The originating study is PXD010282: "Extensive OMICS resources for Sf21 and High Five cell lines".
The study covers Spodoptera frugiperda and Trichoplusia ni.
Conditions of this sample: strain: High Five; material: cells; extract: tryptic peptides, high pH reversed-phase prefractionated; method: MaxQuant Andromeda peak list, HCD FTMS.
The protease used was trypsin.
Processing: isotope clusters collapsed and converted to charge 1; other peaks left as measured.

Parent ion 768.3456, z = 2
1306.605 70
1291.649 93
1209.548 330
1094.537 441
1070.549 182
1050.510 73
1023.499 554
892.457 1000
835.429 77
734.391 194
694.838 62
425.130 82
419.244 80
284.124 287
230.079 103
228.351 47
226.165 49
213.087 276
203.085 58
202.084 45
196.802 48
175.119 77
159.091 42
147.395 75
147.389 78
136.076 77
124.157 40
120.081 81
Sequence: DNPDAMGTSLDMLR, confident
PTMs: none; Formula: C61H102N18O24S2; Theoretical neutral mass: 1534.6756 Da; Error: +0.7 ppm; Intensity explained: 80%; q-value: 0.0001; Order taken from the database: D1-N2, S9-D11, M12-L13
Labelled peaks: 175.119 [y1+] | 419.244 [y3+] | 734.391 [y6+] | 835.429 [y7+] | 892.457 [y8+] | 1023.499 [y9+] | 1094.537 [y10+] | 1209.548 [y11+] | 1306.605 [y12+] | 230.079 [b2+] | 425.130 [b4-NH3+] | 202.084 [a2+] | 203.085 [int AM] | 213.087 [int PD] | 284.124 [int PDA]